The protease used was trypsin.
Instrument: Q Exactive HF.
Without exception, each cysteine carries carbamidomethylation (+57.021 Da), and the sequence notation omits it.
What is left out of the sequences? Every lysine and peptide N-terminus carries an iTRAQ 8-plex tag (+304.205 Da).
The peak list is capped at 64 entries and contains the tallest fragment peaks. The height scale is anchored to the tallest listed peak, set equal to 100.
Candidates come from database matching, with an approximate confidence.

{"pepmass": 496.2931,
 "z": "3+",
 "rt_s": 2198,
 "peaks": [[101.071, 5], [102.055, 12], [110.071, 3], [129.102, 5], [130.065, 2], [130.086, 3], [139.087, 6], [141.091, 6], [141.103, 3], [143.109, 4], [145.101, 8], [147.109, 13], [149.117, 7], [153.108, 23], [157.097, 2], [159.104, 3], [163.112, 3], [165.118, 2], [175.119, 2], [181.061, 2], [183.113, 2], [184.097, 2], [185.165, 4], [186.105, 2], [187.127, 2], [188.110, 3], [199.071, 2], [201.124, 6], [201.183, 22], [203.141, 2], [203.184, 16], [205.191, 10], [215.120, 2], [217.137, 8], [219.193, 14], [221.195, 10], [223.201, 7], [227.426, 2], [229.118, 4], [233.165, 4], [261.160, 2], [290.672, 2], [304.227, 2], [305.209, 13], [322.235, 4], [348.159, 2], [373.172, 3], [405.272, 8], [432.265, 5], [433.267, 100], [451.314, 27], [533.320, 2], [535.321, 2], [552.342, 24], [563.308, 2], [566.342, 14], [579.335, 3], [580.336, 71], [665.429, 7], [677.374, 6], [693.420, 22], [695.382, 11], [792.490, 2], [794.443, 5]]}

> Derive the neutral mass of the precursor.
Multiplying (m/z − 1.00728) by 3 gives a neutral mass of 1485.857 Da.

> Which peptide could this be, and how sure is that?
  QFLVEDK - 99%

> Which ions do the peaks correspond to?
imm. Q = 101.071, imm. E = 102.055, internal-VE-28 = 201.124, internal-VE = 229.118, internal-FL-28 = 233.165, internal-FL = 261.160, whole tag = 305.209, a1 = 405.272, b1 = 433.267, y1 = 451.314, a2 = 552.342, b2-17 = 563.308, y2 = 566.342, b2 = 580.336, a3 = 665.429, y3-18 = 677.374, b3 = 693.420, y3 = 695.382, b4 = 792.490, y4 = 794.443